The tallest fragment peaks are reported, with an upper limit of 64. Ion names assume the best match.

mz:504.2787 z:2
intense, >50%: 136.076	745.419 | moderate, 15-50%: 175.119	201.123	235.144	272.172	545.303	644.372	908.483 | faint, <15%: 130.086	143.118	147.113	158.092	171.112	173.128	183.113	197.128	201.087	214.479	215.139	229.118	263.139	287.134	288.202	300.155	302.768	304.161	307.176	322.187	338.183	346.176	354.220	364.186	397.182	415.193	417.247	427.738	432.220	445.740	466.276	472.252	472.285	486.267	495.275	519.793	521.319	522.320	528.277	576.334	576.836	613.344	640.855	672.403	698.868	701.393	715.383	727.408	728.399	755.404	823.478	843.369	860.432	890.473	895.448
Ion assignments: 175.119 (y1+ +R); 304.161 (y2+ +E); 432.220 (y3+ +Q); 545.303 (y4+ +L); 644.372 (y5+ +V); 745.419 (y6+ +T); 908.483 (y7+ +Y); 263.139 (b2+ +VY); 364.186 (b3+ +T); 576.334 (b5+ +VL); 158.092 (y1-NH3+); 287.134 (y2-NH3+); 415.193 (y3-NH3+); 528.277 (y4-NH3+); 727.408 (y6-H2O+); 728.399 (y6-NH3+); 890.473 (y7-H2O+); 445.740 (y7-H2O++); 346.176 (b3-H2O+); 235.144 (a2+); 495.275 (prec-H2O++); 173.128 (internal TV-CO); 183.113 (internal TV-H2O); 201.123 (internal TV); 136.076 (imm(Y))
Matches:
  VYTVLQER | secure
Modifications: none
Formula: C45H74N12O14
Monoisotopic mass: 1006.5447 Da
Precursor error: -1.9 ppm
Intensity explained: 76%
Cleavages seen: 7 of 7
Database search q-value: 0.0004
Observed mass: 1006.543 Da
Residues the ladder does not order: none

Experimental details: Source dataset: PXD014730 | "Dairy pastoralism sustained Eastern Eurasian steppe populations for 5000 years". Sample details: organism: Homo sapiens (ancient); material: dental calculus; extract: demineralized, SP3 protein extraction. Protein digestion was performed with trypsin. Spectra from Q Exactive.